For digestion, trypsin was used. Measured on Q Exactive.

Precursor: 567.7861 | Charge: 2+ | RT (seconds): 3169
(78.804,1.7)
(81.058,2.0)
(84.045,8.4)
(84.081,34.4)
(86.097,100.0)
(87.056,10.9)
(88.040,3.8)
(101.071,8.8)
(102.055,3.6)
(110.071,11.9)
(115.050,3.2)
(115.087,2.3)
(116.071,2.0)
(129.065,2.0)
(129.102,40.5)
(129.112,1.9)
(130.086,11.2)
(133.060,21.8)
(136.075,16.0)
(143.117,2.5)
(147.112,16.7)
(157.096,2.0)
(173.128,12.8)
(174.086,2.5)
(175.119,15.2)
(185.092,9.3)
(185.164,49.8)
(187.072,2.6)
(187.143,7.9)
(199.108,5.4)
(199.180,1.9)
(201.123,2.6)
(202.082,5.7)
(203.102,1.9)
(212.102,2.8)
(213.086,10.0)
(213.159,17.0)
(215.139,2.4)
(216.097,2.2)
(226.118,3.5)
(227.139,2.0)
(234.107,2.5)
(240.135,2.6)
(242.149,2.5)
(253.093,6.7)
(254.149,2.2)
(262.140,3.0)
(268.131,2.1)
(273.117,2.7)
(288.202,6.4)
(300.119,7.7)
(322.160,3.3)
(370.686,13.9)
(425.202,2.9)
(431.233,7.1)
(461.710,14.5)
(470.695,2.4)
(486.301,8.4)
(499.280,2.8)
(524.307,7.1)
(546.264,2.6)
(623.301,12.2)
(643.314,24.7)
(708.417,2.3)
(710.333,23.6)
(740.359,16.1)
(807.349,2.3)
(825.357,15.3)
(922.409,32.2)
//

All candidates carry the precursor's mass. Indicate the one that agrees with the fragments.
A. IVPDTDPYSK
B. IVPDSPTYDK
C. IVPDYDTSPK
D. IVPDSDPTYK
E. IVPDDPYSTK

Best fit: B

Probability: 99%
Assignments:
84.081: immonium K-NH3
86.097: immonium L/I
88.040: immonium D
129.102: y1-H2O
130.086: y1-NH3
136.075: immonium Y
147.112: y1
157.096: internal SP-CO
185.092: internal SP
185.164: a2
199.108: internal PT
213.086: internal PD
213.159: b2
262.140: y2
300.119: internal PDS
425.202: y3
461.710: y8++
623.301: y5
710.333: y6
807.349: y7-H2O
825.357: y7
922.409: y8